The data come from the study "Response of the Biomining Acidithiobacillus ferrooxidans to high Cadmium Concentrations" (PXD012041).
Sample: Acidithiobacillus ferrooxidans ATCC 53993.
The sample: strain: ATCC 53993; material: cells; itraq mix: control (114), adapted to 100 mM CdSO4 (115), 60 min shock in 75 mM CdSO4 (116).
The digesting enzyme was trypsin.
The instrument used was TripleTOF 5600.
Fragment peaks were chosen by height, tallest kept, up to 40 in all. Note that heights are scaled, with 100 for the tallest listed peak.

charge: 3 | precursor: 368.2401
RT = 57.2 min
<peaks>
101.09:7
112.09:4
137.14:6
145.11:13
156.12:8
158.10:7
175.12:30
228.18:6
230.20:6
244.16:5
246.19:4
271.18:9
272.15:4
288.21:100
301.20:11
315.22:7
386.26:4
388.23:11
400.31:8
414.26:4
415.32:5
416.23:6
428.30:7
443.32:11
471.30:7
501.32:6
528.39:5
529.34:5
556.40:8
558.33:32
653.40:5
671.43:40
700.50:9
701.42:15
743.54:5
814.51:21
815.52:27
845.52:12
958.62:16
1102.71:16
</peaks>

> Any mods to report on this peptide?
Yes. Modification(s): an iTRAQ 4-plex tag on the N-terminus and an iTRAQ 4-plex tag on K4.

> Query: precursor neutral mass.
Evaluating 3 × (m/z − 1.00728) gives 1101.698 Da.

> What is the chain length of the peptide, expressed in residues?
7 residues long.

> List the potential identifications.
(+144.10)-LGLK(+144.10)DIR (confidence 0.98)

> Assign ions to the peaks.
  288.21 y2
  815.52 b5
  145.11 tag ion
  845.52 y6
  700.50 b4
  271.18 y2-NH3
  400.31 a3
  428.30 b3
  230.20 a1
  414.26 y6-H2O^2